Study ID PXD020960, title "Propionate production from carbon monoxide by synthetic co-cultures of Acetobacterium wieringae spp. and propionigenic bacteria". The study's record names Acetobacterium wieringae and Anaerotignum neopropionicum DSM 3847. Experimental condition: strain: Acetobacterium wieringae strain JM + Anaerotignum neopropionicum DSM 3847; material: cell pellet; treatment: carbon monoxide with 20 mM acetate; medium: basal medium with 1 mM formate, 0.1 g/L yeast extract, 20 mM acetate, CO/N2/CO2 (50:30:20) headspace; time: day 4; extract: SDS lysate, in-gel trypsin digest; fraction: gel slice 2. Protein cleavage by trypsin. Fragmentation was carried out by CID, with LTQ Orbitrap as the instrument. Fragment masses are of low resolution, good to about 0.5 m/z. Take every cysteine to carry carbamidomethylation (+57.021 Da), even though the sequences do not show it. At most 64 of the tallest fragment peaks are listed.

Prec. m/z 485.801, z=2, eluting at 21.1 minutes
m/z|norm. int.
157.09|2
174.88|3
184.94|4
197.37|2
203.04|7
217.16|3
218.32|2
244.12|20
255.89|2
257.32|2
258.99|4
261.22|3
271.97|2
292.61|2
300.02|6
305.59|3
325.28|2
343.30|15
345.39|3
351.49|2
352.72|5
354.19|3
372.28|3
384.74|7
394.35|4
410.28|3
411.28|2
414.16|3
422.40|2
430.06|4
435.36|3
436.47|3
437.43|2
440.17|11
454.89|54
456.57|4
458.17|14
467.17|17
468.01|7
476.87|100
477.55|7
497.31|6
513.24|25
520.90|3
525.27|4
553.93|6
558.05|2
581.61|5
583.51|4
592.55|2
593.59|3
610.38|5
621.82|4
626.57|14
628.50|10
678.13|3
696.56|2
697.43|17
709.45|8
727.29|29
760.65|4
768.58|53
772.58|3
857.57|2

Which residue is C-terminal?
K, lysine.

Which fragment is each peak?
precursor-H2O²⁺ (476.87), y8 (768.58), b8 (727.29), y5 (513.24), y2 (244.12), y7 (697.43), y3 (343.30), y6 (626.57), b5 (458.17), b5-H2O (440.17), b7 (628.50), b8-H2O (709.45), b2 (203.04), b6-H2O (497.31), b7-H2O (610.38)

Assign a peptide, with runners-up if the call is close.
TTAALGIVPK (99%)

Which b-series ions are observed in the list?
b2, b5, b7 and b8.

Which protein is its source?
Oligopeptide-binding protein AppA (appA, A0A1F2PGK1, Acetobacterium wieringae), residues 160 to 169; number of other genes with the same peptide: 1.